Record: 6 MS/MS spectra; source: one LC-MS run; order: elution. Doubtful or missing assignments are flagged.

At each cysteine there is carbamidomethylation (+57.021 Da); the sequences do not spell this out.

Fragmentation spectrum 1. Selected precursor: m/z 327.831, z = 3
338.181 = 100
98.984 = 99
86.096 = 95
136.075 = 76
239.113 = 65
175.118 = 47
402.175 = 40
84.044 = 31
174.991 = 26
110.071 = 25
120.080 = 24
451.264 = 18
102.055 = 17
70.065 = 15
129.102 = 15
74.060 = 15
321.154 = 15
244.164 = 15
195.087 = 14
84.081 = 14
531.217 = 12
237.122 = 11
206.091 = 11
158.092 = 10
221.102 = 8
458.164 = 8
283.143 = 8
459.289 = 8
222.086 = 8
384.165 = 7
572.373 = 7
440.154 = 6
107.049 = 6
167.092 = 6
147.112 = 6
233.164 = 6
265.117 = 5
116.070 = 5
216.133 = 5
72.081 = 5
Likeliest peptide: THYELYR (99%)
Share of listed intensity explained: 63%
Bond coverage: 5 of 6
Protein: Septin (MEDL_22122, A0A8S3RF37)
Protein's organism: Mytilus edulis
Measured neutral mass: 980.471 Da
Stretches of unproven order: T1-H2
Fragment annotation:
338.181 = 100 y2
98.984 = 99 ?
86.096 = 95 imm L/I
136.075 = 76 imm Y
239.113 = 65 b2
175.118 = 47 y1
402.175 = 40 b3
84.044 = 31 imm E-18
174.991 = 26 ?
110.071 = 25 imm H
120.080 = 24 ?
451.264 = 18 y3
102.055 = 17 imm E
70.065 = 15 ?
129.102 = 15 ?
74.060 = 15 a1
321.154 = 15 y2-17
244.164 = 15 ?
195.087 = 14 ?
84.081 = 14 ?
531.217 = 12 b4
237.122 = 11 ?
206.091 = 11 ?
158.092 = 10 y1-17
221.102 = 8 b2-18
458.164 = 8 ?
283.143 = 8 ?
459.289 = 8 ?
222.086 = 8 ?
384.165 = 7 b3-18
572.373 = 7 ?
440.154 = 6 ?
107.049 = 6 ?
167.092 = 6 ?
147.112 = 6 ?
233.164 = 6 ?
265.117 = 5 ?
116.070 = 5 ?
216.133 = 5 ?
72.081 = 5 ?

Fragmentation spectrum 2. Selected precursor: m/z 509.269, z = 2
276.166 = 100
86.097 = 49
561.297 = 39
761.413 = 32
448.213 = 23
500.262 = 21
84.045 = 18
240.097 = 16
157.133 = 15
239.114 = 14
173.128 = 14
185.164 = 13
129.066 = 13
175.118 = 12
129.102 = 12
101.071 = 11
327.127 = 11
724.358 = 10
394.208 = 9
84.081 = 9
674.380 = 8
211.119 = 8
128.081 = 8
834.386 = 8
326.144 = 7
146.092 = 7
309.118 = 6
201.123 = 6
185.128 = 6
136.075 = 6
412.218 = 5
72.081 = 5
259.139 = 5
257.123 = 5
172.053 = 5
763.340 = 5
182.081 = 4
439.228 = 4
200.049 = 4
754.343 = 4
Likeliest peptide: QQSILGDTR (99%)
Share of listed intensity explained: 73%
Bond coverage: 6 of 8
Protein: Ras GTPase-activating-like protein IQGAP1,Ras GTPase-activating-like protein IQGAP3,Ras GTPase-activating-like protein IQGAP2 (MEDL_30399, A0A8S3S8P5)
Protein's organism: Mytilus edulis
Measured neutral mass: 1016.523 Da
Stretches of unproven order: G6-D7
Fragment annotation:
276.166 = 100 y2
86.097 = 49 imm L/I
561.297 = 39 y5
761.413 = 32 y7
448.213 = 23 y4
500.262 = 21 prec-18^2+
84.045 = 18 imm Q-17
240.097 = 16 b2-17
157.133 = 15 ?
239.114 = 14 b2-18
173.128 = 14 int SI-28
185.164 = 13 ?
129.066 = 13 ?
175.118 = 12 y1
129.102 = 12 ?
101.071 = 11 a1
327.127 = 11 b3-17
724.358 = 10 b7-18
394.208 = 9 ?
84.081 = 9 ?
674.380 = 8 y6
211.119 = 8 ?
128.081 = 8 ?
834.386 = 8 ?
326.144 = 7 b3-18
146.092 = 7 ?
309.118 = 6 ?
201.123 = 6 int SI
185.128 = 6 ?
136.075 = 6 ?
412.218 = 5 ?
72.081 = 5 ?
259.139 = 5 y2-17
257.123 = 5 b2
172.053 = 5 ?
763.340 = 5 ?
182.081 = 4 ?
439.228 = 4 b4-18
200.049 = 4 ?
754.343 = 4 ?

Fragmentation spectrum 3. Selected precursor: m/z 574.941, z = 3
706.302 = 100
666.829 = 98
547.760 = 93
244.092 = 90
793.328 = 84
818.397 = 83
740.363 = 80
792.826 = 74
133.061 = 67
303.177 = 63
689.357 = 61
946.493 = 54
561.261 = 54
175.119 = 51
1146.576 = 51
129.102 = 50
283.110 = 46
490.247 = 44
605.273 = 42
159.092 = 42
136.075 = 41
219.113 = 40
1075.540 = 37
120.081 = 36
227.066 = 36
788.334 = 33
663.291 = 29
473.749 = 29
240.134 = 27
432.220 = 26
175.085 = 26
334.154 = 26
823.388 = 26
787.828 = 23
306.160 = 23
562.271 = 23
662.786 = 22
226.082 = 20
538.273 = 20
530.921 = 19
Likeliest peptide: DQFWAEKEKEEQR (99%)
Share of listed intensity explained: 52%
Bond coverage: 11 of 12
Protein: DBNL (MEDL_67704, A0A8S3VMV7)
Protein's organism: Mytilus edulis
Measured neutral mass: 1721.801 Da
Stretches of unproven order: D1-Q2
Fragment annotation:
706.302 = 100 ?
666.829 = 98 y10^2+
547.760 = 93 ?
244.092 = 90 b2
793.328 = 84 ?
818.397 = 83 y6
740.363 = 80 y11^2+
792.826 = 74 ?
133.061 = 67 ?
303.177 = 63 y2
689.357 = 61 y5
946.493 = 54 y7
561.261 = 54 y4
175.119 = 51 y1
1146.576 = 51 y9
129.102 = 50 ?
283.110 = 46 ?
490.247 = 44 ?
605.273 = 42 ?
159.092 = 42 imm W
136.075 = 41 ?
219.113 = 40 ?
1075.540 = 37 y8
120.081 = 36 imm F
227.066 = 36 b2-17
788.334 = 33 ?
663.291 = 29 ?
473.749 = 29 y7^2+
240.134 = 27 ?
432.220 = 26 y3
175.085 = 26 ?
334.154 = 26 int FW
823.388 = 26 ?
787.828 = 23 ?
306.160 = 23 int FW-28
562.271 = 23 ?
662.786 = 22 ?
226.082 = 20 b2-18
538.273 = 20 y8^2+
530.921 = 19 ?

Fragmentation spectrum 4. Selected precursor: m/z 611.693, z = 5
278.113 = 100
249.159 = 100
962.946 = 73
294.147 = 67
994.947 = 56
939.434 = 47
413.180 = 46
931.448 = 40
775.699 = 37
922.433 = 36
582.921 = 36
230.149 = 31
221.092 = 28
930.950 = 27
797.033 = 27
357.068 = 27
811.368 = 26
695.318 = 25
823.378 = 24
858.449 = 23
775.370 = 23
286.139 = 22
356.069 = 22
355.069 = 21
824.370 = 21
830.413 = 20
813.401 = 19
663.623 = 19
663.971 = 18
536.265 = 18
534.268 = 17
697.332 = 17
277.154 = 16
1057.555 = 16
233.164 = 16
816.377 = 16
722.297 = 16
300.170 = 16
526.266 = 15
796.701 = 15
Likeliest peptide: IYGGYIGDVKPVAHM[Oxidation]IGEMREPSEDM[Oxidation]K (35%); or IYGGYIGDVKPVAHMIGEM[Oxidation]REPSEDM[Oxidation]K (25%)
Measured neutral mass: 3053.429 Da
Fragment annotation under the best match:
278.113 = 100 int YGG
249.159 = 100 a2
962.946 = 73 y17-64^2+
294.147 = 67 y2
994.947 = 56 y17^2+
939.434 = 47 ?
413.180 = 46 ?
931.448 = 40 ?
775.699 = 37 ?
922.433 = 36 ?
582.921 = 36 ?
230.149 = 31 y2-64
221.092 = 28 ?
930.950 = 27 ?
797.033 = 27 y21^3+ M+1
357.068 = 27 ?
811.368 = 26 ?
695.318 = 25 ?
823.378 = 24 ?
858.449 = 23 ?
775.370 = 23 ?
286.139 = 22 int IGD
356.069 = 22 ?
355.069 = 21 ?
824.370 = 21 ?
830.413 = 20 ?
813.401 = 19 ?
663.623 = 19 y17^3+
663.971 = 18 ?
536.265 = 18 ?
534.268 = 17 ?
697.332 = 17 ?
277.154 = 16 b2
1057.555 = 16 ?
233.164 = 16 ?
816.377 = 16 ?
722.297 = 16 y6
300.170 = 16 ?
526.266 = 15 ?
796.701 = 15 y21^3+

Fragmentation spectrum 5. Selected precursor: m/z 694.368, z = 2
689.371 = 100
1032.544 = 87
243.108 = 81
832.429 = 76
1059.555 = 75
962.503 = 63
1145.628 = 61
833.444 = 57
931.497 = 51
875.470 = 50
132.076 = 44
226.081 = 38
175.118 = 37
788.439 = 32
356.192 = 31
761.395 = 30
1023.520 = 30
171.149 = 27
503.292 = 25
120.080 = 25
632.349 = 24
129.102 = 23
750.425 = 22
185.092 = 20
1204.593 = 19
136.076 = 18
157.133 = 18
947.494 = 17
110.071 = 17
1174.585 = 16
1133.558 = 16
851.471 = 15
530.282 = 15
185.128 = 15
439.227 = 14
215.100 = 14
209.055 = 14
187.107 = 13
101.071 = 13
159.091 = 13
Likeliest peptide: NQLTVAEATVWR (99%)
Share of listed intensity explained: 41%
Bond coverage: 7 of 11
Protein: Potassium channel subfamily K member 9,Potassium channel subfamily K member 10,Potassium channel subfamily K member 16 (MEDL_19329, A0A8S3RDV3)
Protein's organism: Mytilus edulis
Measured neutral mass: 1386.721 Da
Stretches of unproven order: N1-Q2, A8-W11
Fragment annotation:
689.371 = 100 ?
1032.544 = 87 y9
243.108 = 81 b2
832.429 = 76 y7
1059.555 = 75 ?
962.503 = 63 ?
1145.628 = 61 y10
833.444 = 57 ?
931.497 = 51 y8
875.470 = 50 ?
132.076 = 44 ?
226.081 = 38 b2-17
175.118 = 37 y1
788.439 = 32 ?
356.192 = 31 b3
761.395 = 30 y6
1023.520 = 30 ?
171.149 = 27 ?
503.292 = 25 ?
120.080 = 25 ?
632.349 = 24 y5
129.102 = 23 ?
750.425 = 22 ?
185.092 = 20 ?
1204.593 = 19 ?
136.076 = 18 ?
157.133 = 18 ?
947.494 = 17 ?
110.071 = 17 ?
1174.585 = 16 ?
1133.558 = 16 ?
851.471 = 15 ?
530.282 = 15 ?
185.128 = 15 ?
439.227 = 14 b4-18
215.100 = 14 ?
209.055 = 14 ?
187.107 = 13 ?
101.071 = 13 imm Q
159.091 = 13 imm W

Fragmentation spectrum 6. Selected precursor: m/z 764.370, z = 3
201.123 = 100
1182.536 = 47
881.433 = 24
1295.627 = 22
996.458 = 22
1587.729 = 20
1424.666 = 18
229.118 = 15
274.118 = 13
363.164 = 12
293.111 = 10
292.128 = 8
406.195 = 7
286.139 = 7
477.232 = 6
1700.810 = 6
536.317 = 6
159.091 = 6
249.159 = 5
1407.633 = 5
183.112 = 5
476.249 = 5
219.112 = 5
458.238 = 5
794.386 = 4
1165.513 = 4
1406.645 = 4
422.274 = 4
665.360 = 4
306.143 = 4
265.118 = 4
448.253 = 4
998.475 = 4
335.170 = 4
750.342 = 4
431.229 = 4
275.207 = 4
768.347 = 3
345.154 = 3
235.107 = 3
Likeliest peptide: DIGSFALYEIWDSEENFKK (99%)
Share of listed intensity explained: 89%
Bond coverage: 13 of 18
Measured neutral mass: 2290.088 Da
Stretches of unproven order: D1-I2, S4-A6, S13-E14
Fragment annotation:
201.123 = 100 a2
1182.536 = 47 y9
881.433 = 24 y7
1295.627 = 22 b11
996.458 = 22 b9
1587.729 = 20 y12
1424.666 = 18 y11
229.118 = 15 b2
274.118 = 13 int GSF-18
363.164 = 12 int GSFA
293.111 = 10 int YE
292.128 = 8 int GSF
406.195 = 7 int LYE
286.139 = 7 b3
477.232 = 6 int ALYE
1700.810 = 6 y13
536.317 = 6 y4
159.091 = 6 imm W
249.159 = 5 ?
1407.633 = 5 y11-17
183.112 = 5 ?
476.249 = 5 ?
219.112 = 5 int FA
458.238 = 5 ?
794.386 = 4 ?
1165.513 = 4 y9-17
1406.645 = 4 y11-18
422.274 = 4 y3
665.360 = 4 y5
306.143 = 4 int SFA
265.118 = 4 int YE-28
448.253 = 4 ?
998.475 = 4 ?
335.170 = 4 ?
750.342 = 4 ?
431.229 = 4 ?
275.207 = 4 y2
768.347 = 3 ?
345.154 = 3 ?
235.107 = 3 int SF

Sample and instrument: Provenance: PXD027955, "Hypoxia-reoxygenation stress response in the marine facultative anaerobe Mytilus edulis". The biological material was derived from Mytilus edulis. The sample: material: digestive gland mitochondria; extract: phosphoprotein enrichment; treatment: hypoxia-reoxygenation (10 min anoxia, 15 min reoxygenation). Protease used: trypsin. The peptides were measured on Q Exactive.